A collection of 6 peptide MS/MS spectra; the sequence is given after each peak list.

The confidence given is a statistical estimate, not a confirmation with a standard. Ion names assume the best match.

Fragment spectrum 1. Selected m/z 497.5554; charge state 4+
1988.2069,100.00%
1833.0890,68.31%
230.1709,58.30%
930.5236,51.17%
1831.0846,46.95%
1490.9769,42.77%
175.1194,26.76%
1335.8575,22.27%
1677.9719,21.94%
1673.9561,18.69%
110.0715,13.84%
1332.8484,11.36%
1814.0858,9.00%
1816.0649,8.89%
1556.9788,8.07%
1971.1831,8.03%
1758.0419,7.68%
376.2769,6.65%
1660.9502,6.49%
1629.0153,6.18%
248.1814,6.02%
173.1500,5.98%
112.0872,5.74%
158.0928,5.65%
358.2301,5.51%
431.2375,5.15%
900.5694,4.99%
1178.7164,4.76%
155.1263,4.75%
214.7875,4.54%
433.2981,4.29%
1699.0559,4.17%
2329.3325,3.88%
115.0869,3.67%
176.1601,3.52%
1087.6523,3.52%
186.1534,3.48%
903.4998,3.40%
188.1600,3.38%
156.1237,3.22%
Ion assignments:
y1: 175.1194
y4: 431.2375
y8: 1087.6523
b1: 358.2301
b4: 900.5694
b8: 1556.9788
b10: 1699.0559
y1-NH3: 158.0928
Imm-R-NH3: 112.0872
intact tag: 230.1709
Candidate: [TMT6plex]-QANK[TMT6plex]VAK[TMT6plex]EAANR [probable]
Mods: a TMT 6/10/11-plex tag on the N-terminus, a TMT 6/10/11-plex tag on K4 and a TMT 6/10/11-plex tag on K7
Elemental formula: C77[13C]12H154N23[15N]3O24
Intensity explained: 20%
Protein's organism: Homo sapiens
Residues whose order the peaks leave open: A2-K4, V5-E8

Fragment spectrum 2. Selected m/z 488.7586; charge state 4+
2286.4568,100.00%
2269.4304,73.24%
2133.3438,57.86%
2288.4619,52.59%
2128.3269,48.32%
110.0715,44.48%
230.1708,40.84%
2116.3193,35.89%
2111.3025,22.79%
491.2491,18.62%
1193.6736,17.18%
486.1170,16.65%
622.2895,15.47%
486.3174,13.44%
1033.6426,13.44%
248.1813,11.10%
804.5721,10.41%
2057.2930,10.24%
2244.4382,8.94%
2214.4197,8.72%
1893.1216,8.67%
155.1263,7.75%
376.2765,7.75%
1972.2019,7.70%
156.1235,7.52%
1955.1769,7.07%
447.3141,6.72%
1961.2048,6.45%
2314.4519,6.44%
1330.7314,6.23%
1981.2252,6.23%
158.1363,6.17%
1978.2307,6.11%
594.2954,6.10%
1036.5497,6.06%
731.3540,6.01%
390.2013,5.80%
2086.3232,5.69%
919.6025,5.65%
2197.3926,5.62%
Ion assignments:
y1: 376.2765
y2: 447.3141
y3: 804.5721
y4: 919.6025
y5: 1033.6426
y6: 1193.6736
y7: 1330.7314
b1: 390.2013
b2: 491.2491
b3: 622.2895
a3: 594.2954
Imm-H: 110.0715
intact tag: 230.1708
Candidate: [TMT6plex]-C[Carbamidomethyl]TMHC[Carbamidomethyl]NDK[TMT6plex]AK[TMT6plex] [secure]
Mods: a TMT 6/10/11-plex tag on the N-terminus, carbamidomethylation on C1, carbamidomethylation on C5, a TMT 6/10/11-plex tag on K8 and a TMT 6/10/11-plex tag on K10
Elemental formula: C72[13C]12H141N20[15N]3O23S3
Intensity explained: 26%
Protein's organism: Homo sapiens
Residues whose order the peaks leave open: none

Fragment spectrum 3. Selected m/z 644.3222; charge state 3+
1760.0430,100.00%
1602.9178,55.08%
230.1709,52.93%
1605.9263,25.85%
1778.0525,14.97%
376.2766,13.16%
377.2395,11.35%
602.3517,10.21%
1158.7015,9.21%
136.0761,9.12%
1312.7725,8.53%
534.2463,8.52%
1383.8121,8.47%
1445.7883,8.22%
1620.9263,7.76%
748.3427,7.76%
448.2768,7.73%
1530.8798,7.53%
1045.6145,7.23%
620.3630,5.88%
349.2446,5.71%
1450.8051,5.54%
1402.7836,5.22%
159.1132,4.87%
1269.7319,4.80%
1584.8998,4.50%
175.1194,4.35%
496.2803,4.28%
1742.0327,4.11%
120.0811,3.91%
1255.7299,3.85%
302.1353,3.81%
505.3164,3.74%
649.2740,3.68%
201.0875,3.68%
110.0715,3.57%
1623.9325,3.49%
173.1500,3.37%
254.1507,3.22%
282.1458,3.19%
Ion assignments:
y1: 175.1194
y4: 534.2463
y5: 649.2740
y6: 748.3427
b2: 201.0875
b3-H2O: 282.1458
Imm-F: 120.0811
Imm-Y: 136.0761
intact tag: 230.1709
Candidate: [Acetyl]-ASVDFK[TMT6plex]TYVDQAC[Carbamidomethyl]R [probable]
Mods: acetylation on the N-terminus, a TMT 6/10/11-plex tag on K6 and carbamidomethylation on C13
Elemental formula: C81[13C]4H132N21[15N]O27S
Intensity explained: 21%
Protein's organism: Homo sapiens
Residues whose order the peaks leave open: A1-S2, V3-Y8, Q11-C13

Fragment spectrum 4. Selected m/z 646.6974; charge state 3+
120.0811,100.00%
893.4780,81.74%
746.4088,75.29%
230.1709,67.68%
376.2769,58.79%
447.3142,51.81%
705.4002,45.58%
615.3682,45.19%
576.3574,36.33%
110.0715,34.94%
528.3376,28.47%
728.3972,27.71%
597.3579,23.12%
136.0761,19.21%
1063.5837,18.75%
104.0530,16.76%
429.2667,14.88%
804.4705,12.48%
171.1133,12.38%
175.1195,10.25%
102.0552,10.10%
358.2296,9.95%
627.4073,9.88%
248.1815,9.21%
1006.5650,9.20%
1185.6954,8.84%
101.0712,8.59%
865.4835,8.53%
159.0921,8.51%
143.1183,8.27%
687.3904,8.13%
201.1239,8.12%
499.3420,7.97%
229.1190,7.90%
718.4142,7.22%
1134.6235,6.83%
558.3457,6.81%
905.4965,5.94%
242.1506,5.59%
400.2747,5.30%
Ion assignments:
y1: 376.2769
y2: 447.3142
y3: 576.3574
y4: 705.4002
y5: 804.4705
b1: 358.2296
b2: 429.2667
b3: 528.3376
b4: 615.3682
b5: 746.4088
b6: 893.4780
b7: 1006.5650
b8: 1063.5837
b9: 1134.6235
y3-H2O: 558.3457
y4-H2O: 687.3904
b4-H2O: 597.3579
b5-H2O: 728.3972
a5: 718.4142
a6: 865.4835
AV-CO internal: 143.1183
AV internal: 171.1133
VE-CO internal: 201.1239
VE internal: 229.1190
LGA internal: 242.1506
Imm-Q: 101.0712
Imm-E: 102.0552
Imm-M: 104.0530
Imm-F: 120.0811
intact tag: 230.1709
Candidate: [TMT6plex]-QAVSMFLGAVEEAK[TMT6plex] [secure]
Mods: a TMT 6/10/11-plex tag on the N-terminus and a TMT 6/10/11-plex tag on K14
Elemental formula: C81[13C]8H146N18[15N]2O25S
Intensity explained: 87%
Protein's organism: Homo sapiens
Residues whose order the peaks leave open: none

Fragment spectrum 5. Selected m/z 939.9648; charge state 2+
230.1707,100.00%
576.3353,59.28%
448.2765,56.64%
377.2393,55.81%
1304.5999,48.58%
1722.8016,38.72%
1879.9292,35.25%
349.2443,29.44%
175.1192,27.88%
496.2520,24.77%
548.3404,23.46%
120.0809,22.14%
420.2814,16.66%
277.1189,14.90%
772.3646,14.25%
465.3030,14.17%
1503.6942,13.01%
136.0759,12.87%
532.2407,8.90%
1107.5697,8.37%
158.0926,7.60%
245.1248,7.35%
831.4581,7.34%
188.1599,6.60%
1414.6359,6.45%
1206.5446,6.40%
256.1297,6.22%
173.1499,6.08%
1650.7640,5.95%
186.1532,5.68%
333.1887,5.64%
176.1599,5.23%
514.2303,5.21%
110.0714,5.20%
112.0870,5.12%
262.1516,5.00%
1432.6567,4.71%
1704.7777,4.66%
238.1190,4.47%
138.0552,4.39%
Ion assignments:
y1: 175.1192
y2: 262.1516
y3: 333.1887
y4: 496.2520
y6: 772.3646
y10: 1206.5446
b1: 377.2393
b2: 448.2765
b3: 576.3353
b6: 831.4581
b8: 1107.5697
y1-NH3: 158.0926
y2-NH3: 245.1248
y12-NH3: 1414.6359
a1: 349.2443
a2: 420.2814
a3: 548.3404
PGT-H2O internal: 238.1190
PGT internal: 256.1297
FE internal: 277.1189
PGTFE internal: 532.2407
Imm-R-NH3: 112.0870
Imm-F: 120.0809
Imm-Y: 136.0759
intact tag: 230.1707
Candidate: [TMT6plex]-FAQPGTFEFEYASR [secure]
Mods: a TMT 6/10/11-plex tag on the N-terminus
Elemental formula: C85[13C]4H124N19[15N]O25
Intensity explained: 73%
Protein's organism: Homo sapiens
Residues whose order the peaks leave open: G5-T6, F7-E8, F9-E10

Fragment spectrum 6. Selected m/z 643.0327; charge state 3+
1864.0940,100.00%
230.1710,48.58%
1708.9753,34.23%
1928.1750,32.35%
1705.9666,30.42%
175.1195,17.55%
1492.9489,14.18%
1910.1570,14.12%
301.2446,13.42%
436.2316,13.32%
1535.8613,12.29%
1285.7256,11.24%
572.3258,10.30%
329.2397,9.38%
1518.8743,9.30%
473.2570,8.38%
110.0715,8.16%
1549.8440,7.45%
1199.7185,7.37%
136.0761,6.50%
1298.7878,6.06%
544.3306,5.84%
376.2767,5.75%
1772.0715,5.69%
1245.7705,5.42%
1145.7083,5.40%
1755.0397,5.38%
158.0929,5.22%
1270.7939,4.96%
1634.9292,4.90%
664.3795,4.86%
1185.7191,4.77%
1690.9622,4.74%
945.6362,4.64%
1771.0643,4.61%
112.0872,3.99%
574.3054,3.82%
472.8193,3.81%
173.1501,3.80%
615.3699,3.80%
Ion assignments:
y1: 175.1195
y6: 664.3795
b1: 329.2397
b4: 615.3699
y1-NH3: 158.0929
b8-CH4SO: 1199.7185
b9-CH4SO: 1298.7878
b11-CH4SO: 1518.8743
a1: 301.2446
Imm-R-NH3: 112.0872
Imm-Y: 136.0761
intact tag: 230.1710
Candidate: [TMT6plex]-VASQK[TMT6plex]GM[Oxidation]SVYGLGR [probable]
Mods: a TMT 6/10/11-plex tag on the N-terminus, a TMT 6/10/11-plex tag on K5 and oxidation on M7
Elemental formula: C78[13C]8H145N21[15N]2O24S
Intensity explained: 27%
Protein's organism: Homo sapiens
Residues whose order the peaks leave open: A2-Q4, K5-S8, V9-G13

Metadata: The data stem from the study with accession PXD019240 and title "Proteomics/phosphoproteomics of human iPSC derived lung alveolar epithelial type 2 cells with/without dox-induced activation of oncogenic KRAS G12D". The sample under study is from Homo sapiens. Peptides were produced with trypsin as the protease. Acquisition was done on Q Exactive HF-X. Charge deconvolution was applied to those fragments whose charge was readable.